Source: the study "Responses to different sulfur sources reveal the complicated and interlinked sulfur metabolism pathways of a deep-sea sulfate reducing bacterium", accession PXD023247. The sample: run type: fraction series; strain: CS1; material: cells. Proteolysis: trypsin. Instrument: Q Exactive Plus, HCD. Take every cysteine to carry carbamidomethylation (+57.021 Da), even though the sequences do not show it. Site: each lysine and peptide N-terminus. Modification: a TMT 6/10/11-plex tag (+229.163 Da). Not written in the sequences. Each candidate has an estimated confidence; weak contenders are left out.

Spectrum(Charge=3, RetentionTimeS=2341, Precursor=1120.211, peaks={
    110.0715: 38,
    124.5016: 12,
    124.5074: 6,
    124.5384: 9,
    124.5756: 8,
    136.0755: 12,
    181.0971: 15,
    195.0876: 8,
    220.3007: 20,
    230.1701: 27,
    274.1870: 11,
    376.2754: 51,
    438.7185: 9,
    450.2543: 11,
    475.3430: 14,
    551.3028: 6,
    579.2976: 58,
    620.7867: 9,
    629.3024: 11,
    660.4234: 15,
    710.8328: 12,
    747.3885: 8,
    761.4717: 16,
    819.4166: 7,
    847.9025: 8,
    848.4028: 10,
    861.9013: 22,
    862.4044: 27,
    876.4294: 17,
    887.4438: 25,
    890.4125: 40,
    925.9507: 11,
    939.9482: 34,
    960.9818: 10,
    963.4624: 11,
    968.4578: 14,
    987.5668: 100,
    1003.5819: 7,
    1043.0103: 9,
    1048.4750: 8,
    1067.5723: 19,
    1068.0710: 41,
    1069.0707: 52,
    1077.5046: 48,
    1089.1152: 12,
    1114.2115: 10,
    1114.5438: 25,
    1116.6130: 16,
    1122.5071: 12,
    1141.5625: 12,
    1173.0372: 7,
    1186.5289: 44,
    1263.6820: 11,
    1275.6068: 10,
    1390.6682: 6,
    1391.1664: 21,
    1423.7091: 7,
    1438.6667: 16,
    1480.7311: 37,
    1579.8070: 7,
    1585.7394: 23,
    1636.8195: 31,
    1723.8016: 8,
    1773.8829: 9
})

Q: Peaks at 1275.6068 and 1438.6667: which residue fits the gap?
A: The residue matching the gap of 163.0599 is tyrosine (Y), residue mass 163.0633.

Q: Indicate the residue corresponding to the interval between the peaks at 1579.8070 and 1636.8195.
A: A gap of 57.0125 fits glycine (G), residue mass 57.0215.

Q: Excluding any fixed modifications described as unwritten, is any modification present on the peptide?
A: No, there is none to report.

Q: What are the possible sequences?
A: GYEPAESNPTYFHGVGCFEPETGQVK
ID confidence: 99%

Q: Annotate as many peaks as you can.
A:
mz,ion
110.0715,imm H
136.0755,imm Y
195.0876,internal HG
230.1701,whole tag
376.2754,y1
450.2543,b2
475.3430,y2
551.3028,a3
579.2976,b3
660.4234,y4
747.3885,b5
761.4717,y5
861.9013,b13²⁺
862.4044,b13²⁺ isotope
876.4294,b6
887.4438,y14²⁺
890.4125,b14²⁺
939.9482,b15²⁺
960.9818,y15²⁺
963.4624,b7
968.4578,b16²⁺
987.5668,y7
1048.4750,b17²⁺
1077.5046,b8
1114.2115,p-H2O³⁺
1114.5438,p-H2O³⁺ isotope
1116.6130,y8
1141.5625,y18²⁺
1186.5289,b19²⁺
1263.6820,y9
1275.6068,b10
1390.6682,y23²⁺
1423.7091,y10
1438.6667,b11
1480.7311,y11
1579.8070,y12
1585.7394,b12
1636.8195,y13
1773.8829,y14

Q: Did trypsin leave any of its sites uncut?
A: No site was missed.

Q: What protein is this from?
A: 1-deoxy-D-xylulose-5-phosphate synthase (dxs, A0ABX6NLU3), residues 286 to 311.

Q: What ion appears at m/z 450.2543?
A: mz=450.2543; ion=b2; description=the first 2 residues (GY), charge 1+

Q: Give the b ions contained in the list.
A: b2, b3, b5, b6, b7, b8, b10, b11, b12, b13, b14, b15, b16, b17 and b19.